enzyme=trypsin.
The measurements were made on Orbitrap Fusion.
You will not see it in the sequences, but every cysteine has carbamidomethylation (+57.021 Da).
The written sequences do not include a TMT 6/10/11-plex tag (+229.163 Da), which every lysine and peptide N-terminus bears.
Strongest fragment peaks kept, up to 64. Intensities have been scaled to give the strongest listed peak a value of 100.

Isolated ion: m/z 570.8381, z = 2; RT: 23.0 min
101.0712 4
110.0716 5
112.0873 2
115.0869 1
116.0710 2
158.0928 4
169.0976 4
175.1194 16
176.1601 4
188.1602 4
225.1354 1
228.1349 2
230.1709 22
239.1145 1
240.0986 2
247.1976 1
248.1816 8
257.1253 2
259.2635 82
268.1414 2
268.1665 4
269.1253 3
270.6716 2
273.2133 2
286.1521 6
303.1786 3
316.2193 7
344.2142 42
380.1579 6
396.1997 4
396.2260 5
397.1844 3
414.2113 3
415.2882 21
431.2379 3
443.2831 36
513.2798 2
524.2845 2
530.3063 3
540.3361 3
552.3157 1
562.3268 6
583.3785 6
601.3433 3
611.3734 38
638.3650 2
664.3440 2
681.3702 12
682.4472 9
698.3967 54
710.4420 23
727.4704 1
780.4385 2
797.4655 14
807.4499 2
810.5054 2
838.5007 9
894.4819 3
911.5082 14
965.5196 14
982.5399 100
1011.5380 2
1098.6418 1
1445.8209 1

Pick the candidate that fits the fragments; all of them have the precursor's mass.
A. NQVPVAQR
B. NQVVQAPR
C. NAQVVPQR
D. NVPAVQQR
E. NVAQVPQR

D, sequence NVPAVQQR. For the b and y ions, the match counts are 5 for A, 3 for B, 5 for C, 13 for D and 7 for E.

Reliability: 0.99
Assigned peaks: Q immonium (101.07), R-NH3 immonium (112.09), y1-NH3+ (158.09), internal-PA (169.10), y1+ (175.12), internal-VQ (228.13), whole tag (230.17), internal-QQ (257.13), internal-VPA (268.17), y2-NH3+ (286.15), y2+ (303.18), a1+ (316.22), b1+ (344.21), internal-PAVQ (396.23), y3-NH3+ (414.21), a2+ (415.29), y3+ (431.24), b2+ (443.28), y4-NH3+ (513.28), internal-PAVQQ (524.28), y4+ (530.31), b3+ (540.34), p-NH3++ (562.33), a4+ (583.38), y5+ (601.34), b4+ (611.37), y6-NH3+ (681.37), a5+ (682.45), y6+ (698.40), b5+ (710.44), y7-NH3+ (780.44), y7+ (797.47), a6+ (810.51), b6+ (838.50)